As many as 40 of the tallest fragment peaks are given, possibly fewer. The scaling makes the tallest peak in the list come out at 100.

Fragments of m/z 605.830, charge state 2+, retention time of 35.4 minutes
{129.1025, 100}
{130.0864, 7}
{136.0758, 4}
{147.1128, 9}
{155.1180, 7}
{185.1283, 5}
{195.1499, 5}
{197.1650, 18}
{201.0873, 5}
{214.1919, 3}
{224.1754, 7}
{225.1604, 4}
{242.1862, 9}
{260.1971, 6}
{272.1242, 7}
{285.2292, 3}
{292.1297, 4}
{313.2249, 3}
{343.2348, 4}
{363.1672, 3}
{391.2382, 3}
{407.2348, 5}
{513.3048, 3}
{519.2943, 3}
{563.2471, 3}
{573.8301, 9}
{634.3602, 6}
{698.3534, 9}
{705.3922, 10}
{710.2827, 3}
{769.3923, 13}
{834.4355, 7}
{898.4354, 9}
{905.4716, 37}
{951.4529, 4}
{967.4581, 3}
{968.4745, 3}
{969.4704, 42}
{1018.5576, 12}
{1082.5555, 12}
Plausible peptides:
* KIAEAYQM[Oxidation]LK (99%)
Modifications: oxidation on M8 | Calculated monoisotopic mass: 1209.6427 Da | Matched intensity: 85% | Source protein: ADP-ribosylation factor-binding protein GGA1 (GGA1, Q9UJY5) | Position in protein: 131-140 | Organism: Homo sapiens | Order not fixed by the main ion series: Y6-Q7
Fragment ions: y1-18 = 129.10, y1-17 = 130.09, Y immonium = 136.08, y1 = 147.11, a2 = 214.19, b2-18 = 224.18, b2-17 = 225.16, b2 = 242.19, y2 = 260.20, int(AEA) = 272.12, a3 = 285.23, b3 = 313.22, y3-64 = 343.23, int(AYQ) = 363.17, y3 = 407.23, b5 = 513.30, parent-64(2+) = 573.83, y5-64 = 634.36, y5 = 698.35, y6-64 = 705.39, y6 = 769.39, y7-64 = 834.44, y7 = 898.44, y8-64 = 905.47, b8 = 951.45, y8 = 969.47, y9-64 = 1018.56, y9 = 1082.56

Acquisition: Sample organism: Homo sapiens. Ion dissociation was performed by HCD.